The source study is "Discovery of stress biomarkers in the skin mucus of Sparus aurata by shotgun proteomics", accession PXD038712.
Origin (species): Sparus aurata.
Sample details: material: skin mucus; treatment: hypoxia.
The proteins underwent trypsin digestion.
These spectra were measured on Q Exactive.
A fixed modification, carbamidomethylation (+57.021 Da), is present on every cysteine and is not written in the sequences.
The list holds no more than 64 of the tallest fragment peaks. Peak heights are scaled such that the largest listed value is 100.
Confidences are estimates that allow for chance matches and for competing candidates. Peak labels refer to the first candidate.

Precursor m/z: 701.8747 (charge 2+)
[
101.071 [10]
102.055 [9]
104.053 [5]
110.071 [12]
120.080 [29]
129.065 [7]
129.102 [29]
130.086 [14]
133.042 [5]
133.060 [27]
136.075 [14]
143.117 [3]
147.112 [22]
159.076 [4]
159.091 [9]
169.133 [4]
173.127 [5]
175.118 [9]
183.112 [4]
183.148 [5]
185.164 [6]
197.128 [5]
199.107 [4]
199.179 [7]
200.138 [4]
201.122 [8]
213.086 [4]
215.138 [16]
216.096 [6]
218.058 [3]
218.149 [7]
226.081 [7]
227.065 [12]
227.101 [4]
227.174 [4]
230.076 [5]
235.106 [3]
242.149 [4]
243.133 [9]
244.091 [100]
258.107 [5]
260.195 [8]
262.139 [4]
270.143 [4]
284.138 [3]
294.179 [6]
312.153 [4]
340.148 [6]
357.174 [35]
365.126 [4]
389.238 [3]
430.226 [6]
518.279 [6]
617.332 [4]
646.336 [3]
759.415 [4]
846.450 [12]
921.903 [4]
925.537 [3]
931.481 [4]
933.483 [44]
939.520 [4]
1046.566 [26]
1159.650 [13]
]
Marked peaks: y1 = 147.112, y2 = 260.195, y3 = 389.238, y4 = 518.279, y5 = 646.336, y6 = 759.415, y7 = 846.450, y8 = 933.483, y9 = 1046.566, y10 = 1159.650, b2 = 244.091, b3 = 357.174, y1-H2O = 129.102, y1-NH3 = 130.086, b2-H2O = 226.081, b2-NH3 = 227.065, b3-NH3 = 340.148, a2 = 216.096, internal-IS-CO = 173.127, internal-IS-H2O = 183.112, internal-LI-CO = 199.179, internal-IS = 201.122, internal-EL-CO = 215.138, internal-LI = 227.174, internal-QL = 242.149, internal-EL = 243.133, internal-QE = 258.107, immonium Q = 101.071, immonium E = 102.055
Candidate: DQLISSLQEELK
Assignment confidence: 0.99
Mass error: -0.2 ppm | Matched intensity: 65% | Bonds covered: 10 of 11 | Observed mass: 1401.735 Da | Residues the ladder does not order: D1-Q2